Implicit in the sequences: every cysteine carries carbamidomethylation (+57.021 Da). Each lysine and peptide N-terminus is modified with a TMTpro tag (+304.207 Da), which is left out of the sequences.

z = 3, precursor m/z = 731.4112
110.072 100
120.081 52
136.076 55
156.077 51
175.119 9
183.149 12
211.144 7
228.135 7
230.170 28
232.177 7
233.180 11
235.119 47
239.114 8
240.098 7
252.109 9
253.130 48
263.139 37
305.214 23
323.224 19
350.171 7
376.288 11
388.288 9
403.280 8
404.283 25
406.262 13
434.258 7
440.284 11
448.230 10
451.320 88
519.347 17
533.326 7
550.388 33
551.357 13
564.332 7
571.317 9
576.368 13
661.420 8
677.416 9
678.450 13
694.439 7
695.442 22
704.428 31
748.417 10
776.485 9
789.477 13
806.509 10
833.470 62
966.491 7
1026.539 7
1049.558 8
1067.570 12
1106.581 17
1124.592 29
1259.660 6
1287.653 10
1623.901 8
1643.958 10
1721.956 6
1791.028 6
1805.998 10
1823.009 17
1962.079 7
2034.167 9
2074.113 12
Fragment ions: 451.320 y1, 550.388 y2, 678.450 y3, 806.509 y4, 406.262 b1, 519.347 b2, 576.368 b3, 704.428 b4, 833.470 b5, 1067.570 b7, 1124.592 b8, 1287.653 b9, 661.420 y3-NH3, 789.477 y4-NH3, 1049.558 b7-H2O, 1106.581 b8-H2O, 1259.660 a9, 228.135 internal VQ, 263.139 internal YV, 120.081 imm F, 136.076 imm Y, 305.214 intact tag
Ranking:
#1 TLGQEFSGYVQQVK - confident
Elemental formula: C87[13C]14H160N20[15N]4O29 | Mass error: -0.7 ppm | Intensity explained: 46% | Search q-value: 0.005 | Measured neutral mass: 2191.212 Da | Order taken from the database: F6-S7

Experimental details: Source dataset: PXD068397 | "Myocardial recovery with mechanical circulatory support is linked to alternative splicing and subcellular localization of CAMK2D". The biological material was derived from Homo sapiens. Proteolysis: trypsin. Acquisition was done on Q Exactive HF-X. Fragments with a clear isotope pattern were recalculated as singly charged ions.